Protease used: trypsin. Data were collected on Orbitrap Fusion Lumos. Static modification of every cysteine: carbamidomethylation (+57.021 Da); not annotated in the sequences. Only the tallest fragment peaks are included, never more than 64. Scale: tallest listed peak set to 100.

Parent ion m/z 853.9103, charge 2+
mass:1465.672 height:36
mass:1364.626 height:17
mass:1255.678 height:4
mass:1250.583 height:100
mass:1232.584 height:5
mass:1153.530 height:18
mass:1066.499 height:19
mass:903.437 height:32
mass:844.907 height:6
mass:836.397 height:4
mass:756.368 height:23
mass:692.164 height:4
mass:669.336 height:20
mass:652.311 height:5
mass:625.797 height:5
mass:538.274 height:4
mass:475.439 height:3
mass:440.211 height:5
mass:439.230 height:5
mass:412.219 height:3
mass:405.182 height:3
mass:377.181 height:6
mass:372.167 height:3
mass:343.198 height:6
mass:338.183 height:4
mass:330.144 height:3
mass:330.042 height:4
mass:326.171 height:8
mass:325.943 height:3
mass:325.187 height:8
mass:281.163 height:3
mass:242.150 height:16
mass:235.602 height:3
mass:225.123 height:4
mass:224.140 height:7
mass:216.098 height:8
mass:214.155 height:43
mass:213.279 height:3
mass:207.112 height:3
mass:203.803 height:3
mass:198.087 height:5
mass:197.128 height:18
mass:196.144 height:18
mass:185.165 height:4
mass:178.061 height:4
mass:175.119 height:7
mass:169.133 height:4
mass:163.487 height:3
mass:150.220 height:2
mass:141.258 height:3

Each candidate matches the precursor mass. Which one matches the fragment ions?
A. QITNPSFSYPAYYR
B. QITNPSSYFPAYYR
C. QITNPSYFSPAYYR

C, peptide QITNPSYFSPAYYR. b and y ions with a match: 11 for A, 11 for B and 13 for C.

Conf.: very strong, 99%
Fragment ions: 175.119 y1 | 198.087 internal-TN-H2O | 214.155 a2 | 216.098 internal-TN | 224.140 b2-H2O | 225.123 b2-NH3 | 242.150 b2 | 325.187 b3-H2O | 326.171 b3-NH3 | 338.183 y2 | 343.198 b3 | 439.230 b4-H2O | 440.211 b4-NH3 | 625.797 y10++ | 652.311 y5-NH3 | 669.336 y5 | 756.368 y6 | 844.907 p-H2O++ | 903.437 y7 | 1066.499 y8 | 1153.530 y9 | 1232.584 y10-H2O | 1250.583 y10 | 1364.626 y11 | 1465.672 y12